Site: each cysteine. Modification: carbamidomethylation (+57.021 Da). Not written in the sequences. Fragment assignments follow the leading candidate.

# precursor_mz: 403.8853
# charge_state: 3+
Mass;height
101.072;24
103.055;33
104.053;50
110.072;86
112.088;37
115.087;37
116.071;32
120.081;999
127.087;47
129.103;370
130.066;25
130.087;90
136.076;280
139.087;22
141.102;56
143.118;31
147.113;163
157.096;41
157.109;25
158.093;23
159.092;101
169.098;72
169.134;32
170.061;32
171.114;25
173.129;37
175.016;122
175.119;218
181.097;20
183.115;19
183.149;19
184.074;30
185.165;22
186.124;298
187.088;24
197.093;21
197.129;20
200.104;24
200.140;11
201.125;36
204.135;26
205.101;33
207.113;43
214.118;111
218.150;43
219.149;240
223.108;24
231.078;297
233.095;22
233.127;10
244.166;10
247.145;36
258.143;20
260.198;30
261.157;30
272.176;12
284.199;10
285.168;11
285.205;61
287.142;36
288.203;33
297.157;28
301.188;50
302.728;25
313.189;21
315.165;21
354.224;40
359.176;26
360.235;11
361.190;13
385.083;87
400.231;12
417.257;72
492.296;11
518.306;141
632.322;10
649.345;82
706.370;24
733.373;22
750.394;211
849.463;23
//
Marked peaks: 175.119 -> y1 +R | 360.235 -> y3 +GK | 417.257 -> y4 +G | 518.306 -> y5 +T | 649.345 -> y6 +M | 750.394 -> y7 +T | 849.463 -> y8 +V | 247.145 -> b2 +FV | 361.190 -> b3 +N | 157.109 -> y1-H2O | 158.093 -> y1-NH3 | 285.205 -> y2-H2O | 400.231 -> y4-NH3 | 632.322 -> y6-NH3 | 733.373 -> y7-NH3 | 219.149 -> a2 | 297.157 -> int NVT-H2O | 313.189 -> int VNV | 315.165 -> int NVT | 104.053 -> imm(M) | 112.088 -> imm(R-NH3) | 120.081 -> imm(F)
Suggested sequence: FVNVTMTGGKR
ID confidence: 99%
Mods: none; Chemical formula: C52H88N16O15S; Calculated monoisotopic mass: 1208.6336 Da; Share of listed intensity explained: 41%; Bonds covered: 8 of 10; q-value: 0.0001; From protein: 40S ribosomal protein S30 (NCU09089, V5INR8); Protein positions: 44-54; Measured neutral mass: 1208.634 Da

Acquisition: Sample: Neurospora crassa. The protein sample was treated with trypsin for digestion. Analysis was carried out on Q Exactive.